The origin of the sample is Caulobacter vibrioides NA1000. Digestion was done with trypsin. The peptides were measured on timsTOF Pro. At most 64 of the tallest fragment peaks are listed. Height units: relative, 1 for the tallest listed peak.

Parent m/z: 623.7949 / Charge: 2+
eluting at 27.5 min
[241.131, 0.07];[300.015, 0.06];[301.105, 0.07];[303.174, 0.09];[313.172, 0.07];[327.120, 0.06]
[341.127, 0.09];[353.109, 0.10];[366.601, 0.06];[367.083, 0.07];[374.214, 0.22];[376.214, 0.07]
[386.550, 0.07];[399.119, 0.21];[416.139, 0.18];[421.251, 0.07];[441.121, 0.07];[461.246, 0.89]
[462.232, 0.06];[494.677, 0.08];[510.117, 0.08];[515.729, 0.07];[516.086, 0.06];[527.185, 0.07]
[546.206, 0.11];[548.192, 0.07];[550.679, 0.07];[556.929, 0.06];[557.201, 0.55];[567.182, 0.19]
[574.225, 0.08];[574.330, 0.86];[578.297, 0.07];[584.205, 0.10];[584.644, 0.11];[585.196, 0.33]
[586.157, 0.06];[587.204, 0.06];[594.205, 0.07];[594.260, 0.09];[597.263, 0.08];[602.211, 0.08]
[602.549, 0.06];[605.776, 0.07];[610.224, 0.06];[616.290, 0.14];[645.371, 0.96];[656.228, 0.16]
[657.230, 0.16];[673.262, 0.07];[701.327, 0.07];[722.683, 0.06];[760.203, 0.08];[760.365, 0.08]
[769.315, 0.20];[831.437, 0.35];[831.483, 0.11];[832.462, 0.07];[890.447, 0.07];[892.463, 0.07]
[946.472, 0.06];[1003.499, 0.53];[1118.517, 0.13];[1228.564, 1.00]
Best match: QDGDWALSAQR, probability 99%
Formula: C52H79N17O19
Calculated monoisotopic mass: 1245.5738 Da
Precursor error: +1.1 ppm
Share of listed intensity explained: 52%
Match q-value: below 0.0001
From protein: Chemotaxis motB protein (CCNA_01644, A0A0H3C8L1)
Residues: 230-240
Organism: Caulobacter vibrioides
Precursor neutral mass: 1245.575 Da
Order not fixed by the main ion series: Q10-R11
Annotation:
303.174  y2
374.214  y3
399.119  b4-17
416.139  b4
461.246  y4
574.225  a5
574.330  y5
584.205  b5-18
585.196  b5-17
602.211  b5
645.371  y6
656.228  b6-17
673.262  b6
769.315  b7-17
831.437  y7
946.472  y8
1003.499  y9
1118.517  y10